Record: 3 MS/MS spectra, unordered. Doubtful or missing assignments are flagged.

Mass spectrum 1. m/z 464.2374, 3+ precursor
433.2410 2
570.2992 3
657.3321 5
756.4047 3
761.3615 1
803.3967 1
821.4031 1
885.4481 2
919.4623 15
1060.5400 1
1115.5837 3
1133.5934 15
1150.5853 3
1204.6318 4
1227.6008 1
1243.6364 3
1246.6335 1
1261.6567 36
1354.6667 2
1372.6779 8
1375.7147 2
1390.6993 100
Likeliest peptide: EGAK[hydroxyisobutyryl]YVSHGATGK (0.85)
Chemical formula: C60H95N17O21
Matched peaks:
- y5, 433.2410
- y6, 570.2992
- y7, 657.3321
- y8, 756.4047
- y9, 919.4623
- y10, 1133.5934
- y11, 1204.6318
- y12, 1261.6567
- b7, 821.4031
- y10-H2O, 1115.5837
- y12-H2O, 1243.6364
- b7-H2O, 803.3967
- precursor, 1390.6993

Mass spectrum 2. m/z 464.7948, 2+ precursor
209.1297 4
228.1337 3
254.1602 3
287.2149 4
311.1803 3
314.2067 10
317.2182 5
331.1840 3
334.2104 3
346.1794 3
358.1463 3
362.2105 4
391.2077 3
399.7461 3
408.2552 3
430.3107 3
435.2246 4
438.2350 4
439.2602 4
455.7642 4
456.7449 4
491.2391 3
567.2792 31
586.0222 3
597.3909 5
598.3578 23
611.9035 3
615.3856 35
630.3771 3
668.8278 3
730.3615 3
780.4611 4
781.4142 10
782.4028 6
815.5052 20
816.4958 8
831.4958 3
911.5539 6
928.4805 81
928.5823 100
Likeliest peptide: IK[Lactyl]QGLGLK (0.75)
Matched peaks:
- y3, 317.2182
- y4, 430.3107
- y6, 615.3856
- y7, 815.5052
- y7(2+), 408.2552
- b2, 314.2067
- y6-NH3, 598.3578
- y7-NH3(2+), 399.7461
- precursor, 928.5823
- GLG internal, 228.1337

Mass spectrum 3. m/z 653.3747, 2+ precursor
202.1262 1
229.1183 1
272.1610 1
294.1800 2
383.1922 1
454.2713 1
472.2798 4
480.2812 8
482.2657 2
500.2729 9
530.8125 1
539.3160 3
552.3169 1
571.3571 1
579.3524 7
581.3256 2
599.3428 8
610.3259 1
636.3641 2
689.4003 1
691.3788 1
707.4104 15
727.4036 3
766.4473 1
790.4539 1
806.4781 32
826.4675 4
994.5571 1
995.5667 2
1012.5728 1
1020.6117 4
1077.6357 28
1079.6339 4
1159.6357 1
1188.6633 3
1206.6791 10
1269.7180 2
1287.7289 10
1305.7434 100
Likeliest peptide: VEGK[hydroxyisobutyryl]VQVSVFK (0.90)
Chemical formula: C60H100N14O18
Matched peaks:
- y2, 294.1800
- y4, 480.2812
- y5, 579.3524
- y6, 707.4104
- y7, 806.4781
- y8, 1020.6117
- y9, 1077.6357
- y9(2+), 539.3160
- y10, 1206.6791
- b2, 229.1183
- b4, 500.2729
- b5, 599.3428
- b6, 727.4036
- b7, 826.4675
- b9, 1012.5728
- b10, 1159.6357
- y6-H2O, 689.4003
- y9-NH3(2+), 530.8125
- y10-H2O, 1188.6633
- b4-H2O, 482.2657
- b5-H2O, 581.3256
- b9-H2O, 994.5571
- a4, 472.2798
- precursor, 1305.7434
- GK[hydroxyisobutyryl] internal, 272.1610

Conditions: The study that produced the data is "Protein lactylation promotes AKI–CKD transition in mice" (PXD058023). The analysed material came from Mus musculus. Enzyme: trypsin. For these measurements the instrument was timsTOF Pro. The software merged each recognised isotope cluster into one peak at charge 1.